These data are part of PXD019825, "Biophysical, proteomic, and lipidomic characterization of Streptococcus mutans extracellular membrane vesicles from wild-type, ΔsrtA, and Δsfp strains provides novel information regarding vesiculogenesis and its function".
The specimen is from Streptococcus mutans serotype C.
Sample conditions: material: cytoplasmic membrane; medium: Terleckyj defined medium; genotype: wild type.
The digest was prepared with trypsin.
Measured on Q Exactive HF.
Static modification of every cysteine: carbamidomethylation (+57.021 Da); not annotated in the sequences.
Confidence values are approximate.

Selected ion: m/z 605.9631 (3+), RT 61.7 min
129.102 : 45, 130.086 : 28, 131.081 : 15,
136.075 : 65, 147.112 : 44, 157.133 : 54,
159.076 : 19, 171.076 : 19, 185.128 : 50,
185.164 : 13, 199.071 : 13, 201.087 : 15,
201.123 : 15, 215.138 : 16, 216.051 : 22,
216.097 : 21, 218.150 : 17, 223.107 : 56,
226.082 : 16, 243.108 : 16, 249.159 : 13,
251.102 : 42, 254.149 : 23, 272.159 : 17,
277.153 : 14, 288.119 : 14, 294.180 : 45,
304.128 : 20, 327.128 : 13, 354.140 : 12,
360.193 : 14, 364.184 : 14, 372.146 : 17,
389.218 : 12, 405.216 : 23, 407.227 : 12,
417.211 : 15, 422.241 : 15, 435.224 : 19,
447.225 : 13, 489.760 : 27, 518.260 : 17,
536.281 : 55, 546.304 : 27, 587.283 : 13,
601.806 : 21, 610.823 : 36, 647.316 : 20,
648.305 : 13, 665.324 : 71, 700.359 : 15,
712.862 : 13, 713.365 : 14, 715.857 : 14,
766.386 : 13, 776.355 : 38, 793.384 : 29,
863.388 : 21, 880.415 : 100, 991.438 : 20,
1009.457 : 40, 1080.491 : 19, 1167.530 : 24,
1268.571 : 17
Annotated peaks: 129.10 -> y1-H2O, 130.09 -> y1-NH3, 131.08 -> internal AS-CO, 136.08 -> Imm-Y, 147.11 -> y1, 157.13 -> a2, 159.08 -> internal AS, 185.13 -> b2, 201.09 -> internal AE, 215.14 -> internal LT, 216.10 -> internal SQ, 223.11 -> internal SY-CO, 243.11 -> internal NQ, 251.10 -> internal SY, 254.15 -> b3-H2O, 272.16 -> b3, 277.15 -> y2-NH3, 288.12 -> internal SAE, 294.18 -> y2, 364.18 -> internal SYL, 405.22 -> y3-NH3, 407.23 -> a4, 417.21 -> b4-H2O, 422.24 -> y3, 435.22 -> b4, 536.28 -> y4, 647.32 -> y5-H2O, 665.32 -> y5, 776.36 -> y6-NH3, 793.38 -> y6, 863.39 -> y7-NH3, 880.42 -> y7, 991.44 -> y8-H2O, 1009.46 -> y8, 1080.49 -> y9, 1167.53 -> y10, 1268.57 -> y11
Candidate peptides: {"LASYLTSAESQENQFK": "99%"}
Modifications: none; Error: -0.7 ppm; Backbone bonds with an ion: 14 of 15; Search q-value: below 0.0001; Taxon: Streptococcus mutans; Neutral mass: 1814.867 Da